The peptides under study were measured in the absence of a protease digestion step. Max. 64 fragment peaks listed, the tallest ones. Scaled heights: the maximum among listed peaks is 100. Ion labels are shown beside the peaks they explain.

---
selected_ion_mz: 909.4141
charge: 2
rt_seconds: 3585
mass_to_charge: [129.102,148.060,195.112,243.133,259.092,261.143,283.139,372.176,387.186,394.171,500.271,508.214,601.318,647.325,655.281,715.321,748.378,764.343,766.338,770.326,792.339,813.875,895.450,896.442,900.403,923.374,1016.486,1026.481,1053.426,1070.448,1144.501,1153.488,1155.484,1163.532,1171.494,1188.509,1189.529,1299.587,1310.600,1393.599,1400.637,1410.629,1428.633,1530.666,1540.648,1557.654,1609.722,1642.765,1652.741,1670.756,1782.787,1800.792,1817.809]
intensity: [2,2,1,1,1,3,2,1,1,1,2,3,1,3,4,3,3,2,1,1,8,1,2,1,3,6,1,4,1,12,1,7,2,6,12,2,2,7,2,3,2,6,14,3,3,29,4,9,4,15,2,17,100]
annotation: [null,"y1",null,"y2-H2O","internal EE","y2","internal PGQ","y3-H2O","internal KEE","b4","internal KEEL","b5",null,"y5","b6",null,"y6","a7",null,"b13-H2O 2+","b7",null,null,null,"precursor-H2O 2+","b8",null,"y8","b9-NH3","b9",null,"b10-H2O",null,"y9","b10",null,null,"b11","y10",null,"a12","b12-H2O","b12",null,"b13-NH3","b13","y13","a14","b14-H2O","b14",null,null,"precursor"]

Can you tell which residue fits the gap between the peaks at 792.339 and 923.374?
The residue matching the gap of 131.035 is methionine (M), residue mass 131.040.

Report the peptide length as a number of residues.
Peptide length = 15 residues.

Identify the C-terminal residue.
Glutamate, symbol E.

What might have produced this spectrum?
(-17.03)-QPGQNFHMFTKEELE, very strong

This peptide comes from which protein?
Proteasome subunit alpha type-5 (PSMA5, Q5E987), residues 221 to 235.